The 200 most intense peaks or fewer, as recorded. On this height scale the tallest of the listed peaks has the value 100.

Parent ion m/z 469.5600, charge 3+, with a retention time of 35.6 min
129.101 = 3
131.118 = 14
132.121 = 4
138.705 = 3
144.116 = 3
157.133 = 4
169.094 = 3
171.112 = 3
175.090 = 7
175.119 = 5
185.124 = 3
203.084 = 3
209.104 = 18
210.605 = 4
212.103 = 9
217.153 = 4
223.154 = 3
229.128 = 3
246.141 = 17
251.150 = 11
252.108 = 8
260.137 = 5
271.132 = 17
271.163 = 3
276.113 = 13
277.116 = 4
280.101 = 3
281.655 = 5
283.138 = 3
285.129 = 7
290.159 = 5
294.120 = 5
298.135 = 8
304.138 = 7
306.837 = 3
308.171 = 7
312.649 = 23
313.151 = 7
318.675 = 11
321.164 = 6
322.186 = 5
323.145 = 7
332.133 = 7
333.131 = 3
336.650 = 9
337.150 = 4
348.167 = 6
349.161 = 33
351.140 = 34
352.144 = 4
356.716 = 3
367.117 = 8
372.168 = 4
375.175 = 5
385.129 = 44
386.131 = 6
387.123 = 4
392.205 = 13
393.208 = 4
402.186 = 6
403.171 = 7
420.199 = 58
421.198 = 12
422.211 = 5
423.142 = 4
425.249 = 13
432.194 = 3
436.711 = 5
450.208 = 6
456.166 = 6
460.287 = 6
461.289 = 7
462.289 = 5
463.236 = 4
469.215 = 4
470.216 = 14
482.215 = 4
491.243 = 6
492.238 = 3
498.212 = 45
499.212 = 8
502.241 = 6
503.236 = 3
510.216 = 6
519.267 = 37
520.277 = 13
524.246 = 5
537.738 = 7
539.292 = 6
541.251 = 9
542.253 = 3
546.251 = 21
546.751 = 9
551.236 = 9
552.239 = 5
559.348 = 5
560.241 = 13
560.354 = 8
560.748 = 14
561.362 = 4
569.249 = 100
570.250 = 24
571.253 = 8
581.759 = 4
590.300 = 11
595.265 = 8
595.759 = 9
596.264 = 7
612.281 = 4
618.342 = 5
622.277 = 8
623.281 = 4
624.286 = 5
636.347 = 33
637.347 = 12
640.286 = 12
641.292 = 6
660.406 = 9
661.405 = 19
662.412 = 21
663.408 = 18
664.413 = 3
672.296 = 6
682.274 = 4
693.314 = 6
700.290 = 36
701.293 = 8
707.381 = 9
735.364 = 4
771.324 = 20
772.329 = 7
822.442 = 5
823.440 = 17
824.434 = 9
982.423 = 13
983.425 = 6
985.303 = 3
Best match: SC(+57.02)HLAMAPNHAVV - 0.99
Modified residues: carbamidomethylation on C2
Chemical formula: C59H95N19O17S2
Calculated mass: 1405.6595 Da
Matched intensity: 50%
Cleavages seen: 9 of 12
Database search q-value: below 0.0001
Cleavage: one end was not made by the enzyme
Residues the ladder does not order: S1-H3
Annotation: 217.153 [y2], 425.249 [y4], 539.292 [y5], 636.347 [y6], 318.675 [y6++], 707.381 [y7], 385.129 [b3], 498.212 [b4], 569.249 [b5], 285.129 [b5++], 700.290 [b6], 771.324 [b7], 982.423 [b9], 560.241 [b10++], 595.759 [b11++], 367.117 [b3-H2O], 551.236 [b5-H2O], 682.274 [b6-H2O], 470.216 [a4], 541.251 [a5], 672.296 [a6], 283.138 [int. APN], 308.171 [int. HAV], 322.186 [int. HLA], 323.145 [int. NHA], 349.161 [int. PNH], 420.199 [int. APNH], 422.211 [int. NHAV], 482.215 [int. C(+57.02)HLA], 519.267 [int. PNHAV], 386.131 [b3 isotope], 421.198 [int. APNH isotope], 499.212 [b4 isotope], 542.253 [a5 isotope], 552.239 [b5-H2O isotope], 560.748 [b10++ isotope], 570.250 [b5 isotope], 571.253 [b5 2nd isotope], 596.264 [b11++ isotope], 637.347 [y6 isotope], 701.293 [b6 isotope], 772.329 [b7 isotope], 983.425 [b9 isotope]

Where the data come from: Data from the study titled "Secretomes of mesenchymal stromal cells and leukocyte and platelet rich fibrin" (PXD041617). Sample species: Homo sapiens. enzyme=trypsin. Recorded with HCD fragmentation (instrument: LTQ Orbitrap Elite).